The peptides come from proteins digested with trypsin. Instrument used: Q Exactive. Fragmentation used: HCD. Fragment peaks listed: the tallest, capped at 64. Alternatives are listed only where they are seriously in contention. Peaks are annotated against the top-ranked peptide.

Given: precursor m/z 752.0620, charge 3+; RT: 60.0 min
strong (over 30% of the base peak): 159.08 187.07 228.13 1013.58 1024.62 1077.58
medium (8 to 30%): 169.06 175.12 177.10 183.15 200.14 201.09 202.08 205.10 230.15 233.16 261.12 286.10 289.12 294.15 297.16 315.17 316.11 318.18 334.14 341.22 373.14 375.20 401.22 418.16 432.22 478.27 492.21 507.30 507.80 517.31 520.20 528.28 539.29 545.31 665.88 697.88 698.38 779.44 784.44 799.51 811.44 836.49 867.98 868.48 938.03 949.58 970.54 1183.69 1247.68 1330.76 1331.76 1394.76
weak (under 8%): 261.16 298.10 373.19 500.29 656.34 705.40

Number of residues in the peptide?
Length: 20 residues.

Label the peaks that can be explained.
a2 at 159.08, b2-H2O at 169.06, int GF-CO at 177.10, b2 at 187.07, int IN-CO at 200.14, int AE at 201.09, int GF at 205.10, int IN at 228.13, y2-CH4SO at 230.15, int FI-CO at 233.16, int FI at 261.16, y2 at 294.15, b3-H2O at 298.10, b3 at 316.11, int GFI at 318.18, int EGF at 334.14, int INL at 341.22, b4 at 373.14, int PM[Oxidation]K at 373.19, int FIN at 375.20, int GFIN at 432.22, y4 at 478.27, a5 at 492.21, y9-CH4SO++ at 507.30, y9-CH4SO++ iso1 at 507.80, b5 at 520.20, y9++ at 539.29, y12-CH4SO++ at 665.88, y12++ at 697.88, y12++ iso1 at 698.38, y6 at 705.40, y14-CH4SO++ at 779.44, y14++ at 811.44, y15++ at 867.98, y15++ iso1 at 868.48, y9-CH4SO at 1013.58, y9 at 1077.58, y11-CH4SO at 1183.69, y11 at 1247.68, y12-CH4SO at 1330.76, y12-CH4SO iso1 at 1331.76, y12 at 1394.76

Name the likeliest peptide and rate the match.
DAEGFINLFGLPM[Oxidation]KVQALM[Oxidation]K (confidence 99%)

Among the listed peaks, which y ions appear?
y2, y4, y6, y9, y11, y12, y14 and y15.

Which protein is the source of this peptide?
Argininosuccinate synthase (argG, A3DBU1, Acetivibrio thermocellus), residues 380 to 399.

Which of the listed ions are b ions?
b2, b3, b4 and b5.

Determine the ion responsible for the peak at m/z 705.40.
The peak at m/z 705.40 comes from y6, that is, the last 6 residues (VQALMK), charge 1+.